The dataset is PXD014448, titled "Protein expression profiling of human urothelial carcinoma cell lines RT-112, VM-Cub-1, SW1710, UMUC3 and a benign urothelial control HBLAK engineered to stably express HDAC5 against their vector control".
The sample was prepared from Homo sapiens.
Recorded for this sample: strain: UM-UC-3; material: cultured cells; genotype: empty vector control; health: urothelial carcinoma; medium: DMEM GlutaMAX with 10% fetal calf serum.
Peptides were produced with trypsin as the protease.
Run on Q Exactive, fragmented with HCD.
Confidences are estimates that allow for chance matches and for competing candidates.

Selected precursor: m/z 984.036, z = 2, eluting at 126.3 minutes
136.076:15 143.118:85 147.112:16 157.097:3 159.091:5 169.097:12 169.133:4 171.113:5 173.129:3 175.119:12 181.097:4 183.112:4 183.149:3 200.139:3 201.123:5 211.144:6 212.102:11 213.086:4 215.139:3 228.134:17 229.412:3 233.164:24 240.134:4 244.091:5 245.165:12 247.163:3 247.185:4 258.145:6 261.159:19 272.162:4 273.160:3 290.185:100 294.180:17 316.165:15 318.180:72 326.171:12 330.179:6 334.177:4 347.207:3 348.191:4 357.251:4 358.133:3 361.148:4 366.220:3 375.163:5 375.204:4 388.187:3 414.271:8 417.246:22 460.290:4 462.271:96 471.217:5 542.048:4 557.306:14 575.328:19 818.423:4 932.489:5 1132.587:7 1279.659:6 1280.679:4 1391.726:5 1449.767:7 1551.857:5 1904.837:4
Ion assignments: [(147.112, "y1"), (294.180, "y2"), (462.271, "y4"), (932.489, "y8"), (1132.587, "y10"), (1279.659, "y11"), (1449.767, "y13"), (171.113, "b1"), (318.180, "b2"), (417.246, "b3"), (575.328, "b5"), (347.207, "y3-18"), (348.191, "y3-17"), (557.306, "b5-18"), (143.118, "a1"), (290.185, "a2"), (169.097, "internal PA"), (173.129, "internal VT-28"), (183.112, "internal VT-18"), (183.149, "internal IP-28"), (200.139, "internal LN-28"), (201.123, "internal VT"), (211.144, "internal IP"), (228.134, "internal LN"), (233.164, "internal LF-28"), (240.134, "internal VTG-18"), (244.091, "internal QD"), (258.145, "internal VTG"), (261.159, "internal LF"), (272.162, "internal TGL"), (316.165, "internal PAF"), (326.171, "internal DIP"), (358.133, "internal NQD"), (471.217, "internal LNQD")]
Putative peptide: [+57.0215]-LFVTGLFSLNQDIPAFK
Est. probability: 90%
PTMs: carbamidomethylation on the N-terminus
Molecular formula: C94H143N21O25
Calculated monoisotopic mass: 1966.0564 Da
Explained intensity: 80%
Cleavages seen: 11 of 16
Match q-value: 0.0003
Stretches of unproven order: S8-L9, N10-I13, P14-A15